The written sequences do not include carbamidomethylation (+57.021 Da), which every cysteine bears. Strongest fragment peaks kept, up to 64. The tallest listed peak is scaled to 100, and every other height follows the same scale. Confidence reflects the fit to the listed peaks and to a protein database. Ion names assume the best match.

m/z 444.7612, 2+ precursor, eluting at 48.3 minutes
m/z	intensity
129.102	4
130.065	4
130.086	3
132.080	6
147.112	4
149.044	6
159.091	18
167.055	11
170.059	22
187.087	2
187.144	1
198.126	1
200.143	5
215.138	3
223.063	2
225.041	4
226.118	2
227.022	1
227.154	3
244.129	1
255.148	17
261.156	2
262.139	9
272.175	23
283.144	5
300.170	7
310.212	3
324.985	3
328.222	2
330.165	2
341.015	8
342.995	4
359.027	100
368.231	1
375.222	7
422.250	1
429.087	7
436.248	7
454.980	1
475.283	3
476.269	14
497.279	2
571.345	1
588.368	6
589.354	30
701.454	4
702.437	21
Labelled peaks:
129.10 → y1-H2O
130.09 → y1-NH3
147.11 → y1
159.09 → Imm-W
244.13 → y2-H2O
262.14 → y2
272.18 → a2
300.17 → b2
310.21 → internal LIT-H2O
328.22 → internal LIT
330.17 → internal TLN(deam)
375.22 → y3
436.25 → p-NH3 2+
476.27 → y4
571.35 → y5-H2O
589.35 → y5
702.44 → y6
Sequence: WLITLN(deam)K
Assignment confidence: 99%
Chemical formula: C43H69N9O11 | Calculated monoisotopic mass: 887.5117 Da | Error: -4.3 ppm | Cleavages seen: 6 of 6 | Taxon: Homo sapiens | Neutral mass: 887.508 Da | Order not shown by the fragments: none

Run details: Sample origin: Homo sapiens. The digest was prepared with trypsin. The peptide ions were fragmented by HCD.